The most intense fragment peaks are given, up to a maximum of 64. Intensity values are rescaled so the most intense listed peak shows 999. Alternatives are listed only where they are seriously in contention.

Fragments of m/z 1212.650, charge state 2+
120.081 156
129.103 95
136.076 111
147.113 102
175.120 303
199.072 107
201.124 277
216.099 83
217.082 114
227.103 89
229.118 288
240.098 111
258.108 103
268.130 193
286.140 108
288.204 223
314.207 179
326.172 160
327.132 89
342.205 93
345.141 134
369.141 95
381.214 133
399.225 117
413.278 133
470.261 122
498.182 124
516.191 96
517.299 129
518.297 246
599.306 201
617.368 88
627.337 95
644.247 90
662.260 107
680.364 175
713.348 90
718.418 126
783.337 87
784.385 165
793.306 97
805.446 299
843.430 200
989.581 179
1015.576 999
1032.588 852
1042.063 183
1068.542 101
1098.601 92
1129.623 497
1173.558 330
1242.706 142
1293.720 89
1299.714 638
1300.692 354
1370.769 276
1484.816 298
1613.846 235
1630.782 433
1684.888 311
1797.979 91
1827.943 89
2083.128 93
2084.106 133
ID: EVIPSTLAENAGLNPISTVTELR (prob. 99%)
Modified residues: none
Intensity explained: 54%
Protein: T-complex protein 1 subunit delta (CCT4, P50991)
Species: Homo sapiens
Order taken from the database: E1-V2, P4-T6, P15-I16, T20-E21
Fragment ions: 175.120 (y1) | 201.124 (a2) | 229.118 (b2) | 268.130 (int. PST-H2O) | 286.140 (int. PST) | 288.204 (y2) | 314.207 (a3) | 342.205 (b3) | 399.225 (int. IPST) | 470.261 (int. PSTLA) | 518.297 (y4) | 599.306 (int. PSTLAE) | 617.368 (y5) | 627.337 (b6) | 718.418 (y6) | 805.446 (y7) | 1015.576 (y9) | 1042.063 (y20^2) | 1098.601 (y21^2) | 1129.623 (y10) | 1242.706 (y11) | 1299.714 (y12) | 1370.769 (y13) | 1484.816 (y14) | 1613.846 (y15) | 1684.888 (y16) | 1797.979 (y17) | 2083.128 (y20)

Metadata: Organism of origin: Homo sapiens. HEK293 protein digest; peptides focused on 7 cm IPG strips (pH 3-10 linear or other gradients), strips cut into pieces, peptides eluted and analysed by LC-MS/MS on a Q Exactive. Experimental condition: run type: fraction series; strain: HEK293; material: cells; dose: 250 µg peptide; fraction: 02. Fragmented by HCD.